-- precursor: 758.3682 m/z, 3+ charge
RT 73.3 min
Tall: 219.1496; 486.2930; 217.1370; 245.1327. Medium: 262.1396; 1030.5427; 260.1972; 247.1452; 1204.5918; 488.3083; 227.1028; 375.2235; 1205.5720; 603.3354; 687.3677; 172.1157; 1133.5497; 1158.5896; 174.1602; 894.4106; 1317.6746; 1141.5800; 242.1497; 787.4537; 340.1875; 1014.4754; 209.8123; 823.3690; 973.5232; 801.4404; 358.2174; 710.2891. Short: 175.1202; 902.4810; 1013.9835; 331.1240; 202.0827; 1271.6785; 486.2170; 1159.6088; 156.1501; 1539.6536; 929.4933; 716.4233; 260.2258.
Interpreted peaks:
| m/z | ion |
|---|---|
| 262.14 | y2 +DK |
| 375.22 | y3 +I |
| 488.31 | y4 +L |
| 603.34 | y5 +D |
| 716.42 | y6 +I |
| 787.45 | y7 +A |
| 902.48 | y8 +D |
| 973.52 | y9 +A |
| 1133.55 | y10 +C(cam) |
| 1204.59 | y11 +A |
| 1317.67 | y12 +L |
| 1013.98 | y18(2+) |
| 247.15 | b2 +FV |
| 1539.65 | b14-18 |
| 219.15 | a2 |
| 331.12 | int(NSE) |
Call: FVNSENQHLAC(cam)ADAIDLIDK
Confidence in the match: secure
Mods: carbamidomethylation on C11 | Molecular formula: C97H153N27O34S | Mass error: +1.5 ppm | Share of listed intensity explained: 40% | Cleavages seen: 12 of 19 | Protein: non-specific serine/threonine protein kinase (BN1205_049920, B9QP11) | Residues: 478-497 | Protein's organism: Toxoplasma gondii
Probable second peptide in the scan: MLIQTQDSIPEIK, 2+, precursor 758.41. Ions: b2 245.13, y2 260.20, b3 358.22, y4 486.29, y7 801.44, y8 929.49, y9 1030.54, y11 1271.68

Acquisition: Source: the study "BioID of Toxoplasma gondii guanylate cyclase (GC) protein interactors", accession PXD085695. Taxonomy: Toxoplasma gondii RH. Recorded for this sample: strain: RH; material: tachyzoites (purified from human foreskin fibroblasts); treatment: biotin 160 µM; time: 18 h; medium: D10 medium on human foreskin fibroblasts; extract: streptavidin pull-down of biotinylated proteins, on-bead trypsin digest. Digestion: trypsin. The mass spectrometer was Q Exactive.